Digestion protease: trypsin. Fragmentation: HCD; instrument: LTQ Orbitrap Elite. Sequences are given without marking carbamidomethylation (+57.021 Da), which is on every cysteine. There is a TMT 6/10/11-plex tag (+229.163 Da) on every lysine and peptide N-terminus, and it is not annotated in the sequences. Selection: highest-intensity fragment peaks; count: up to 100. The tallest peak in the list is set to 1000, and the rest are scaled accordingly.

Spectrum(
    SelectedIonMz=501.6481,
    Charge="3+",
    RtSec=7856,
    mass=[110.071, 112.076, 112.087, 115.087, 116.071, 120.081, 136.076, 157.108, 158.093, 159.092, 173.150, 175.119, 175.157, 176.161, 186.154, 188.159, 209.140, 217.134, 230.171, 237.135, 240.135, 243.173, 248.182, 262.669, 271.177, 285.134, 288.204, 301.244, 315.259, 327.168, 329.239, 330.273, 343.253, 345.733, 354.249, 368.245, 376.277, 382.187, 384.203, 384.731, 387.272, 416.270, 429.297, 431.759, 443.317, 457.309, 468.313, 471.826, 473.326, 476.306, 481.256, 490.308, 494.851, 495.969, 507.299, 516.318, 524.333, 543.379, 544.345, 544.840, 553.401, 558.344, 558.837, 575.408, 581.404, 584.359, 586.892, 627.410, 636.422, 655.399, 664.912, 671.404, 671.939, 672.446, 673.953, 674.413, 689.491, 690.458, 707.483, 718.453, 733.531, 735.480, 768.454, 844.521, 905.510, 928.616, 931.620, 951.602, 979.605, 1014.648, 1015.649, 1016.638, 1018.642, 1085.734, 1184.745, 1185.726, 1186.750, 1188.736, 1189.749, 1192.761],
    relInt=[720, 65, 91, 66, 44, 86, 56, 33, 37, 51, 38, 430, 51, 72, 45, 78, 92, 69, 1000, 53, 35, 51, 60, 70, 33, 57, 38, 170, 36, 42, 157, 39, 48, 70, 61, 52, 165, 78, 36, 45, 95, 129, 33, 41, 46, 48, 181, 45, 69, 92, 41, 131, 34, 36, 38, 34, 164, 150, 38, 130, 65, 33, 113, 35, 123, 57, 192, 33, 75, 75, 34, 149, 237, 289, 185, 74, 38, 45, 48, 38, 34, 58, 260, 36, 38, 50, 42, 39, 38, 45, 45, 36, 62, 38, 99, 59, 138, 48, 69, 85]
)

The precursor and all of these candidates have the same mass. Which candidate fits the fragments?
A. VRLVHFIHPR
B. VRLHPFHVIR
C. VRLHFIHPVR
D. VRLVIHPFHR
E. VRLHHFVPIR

Option B. Compare the matched b and y ions: 5 for A, 17 for B, 9 for C, 5 for D and 10 for E.

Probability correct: 0.99
Peaks accounted for:
| m/z | ion |
|---|---|
| 230.171 | intact tag |
| 110.071 | imm(H) |
| 175.119 | y1 |
| 768.454 | y6 |
| 468.313 | b2-NH3 |
| 301.244 | a1 |
| 524.333 | y4 |
| 329.239 | b1 |
| 671.404 | y5 |
| 490.308 | b6 2+ |
| 581.404 | b3-NH3 |
| 558.837 | b7 2+ |
| 387.272 | y3 |
| 112.087 | imm(R-NH3) |
| 120.081 | imm(F) |
| 382.187 | int HPF |
| 262.669 | y4 2+ |
| 735.480 | b4 |
| 368.245 | b4 2+ |
| 243.173 | b2 2+ |
| 384.731 | y6 2+ |
| 481.256 | int PFHV |
| 905.510 | y7 |
| 288.204 | y2 |
| 718.453 | b4-NH3 |
| 507.299 | y4-NH3 |
| 979.605 | b6 |
| 158.093 | y1-NH3 |
| 495.969 | prec-NH3 3+ |
| 384.203 | int FHV |
| 664.912 | b9 2+ |
| 271.177 | y2-NH3 |
| 157.108 | y1-H2O |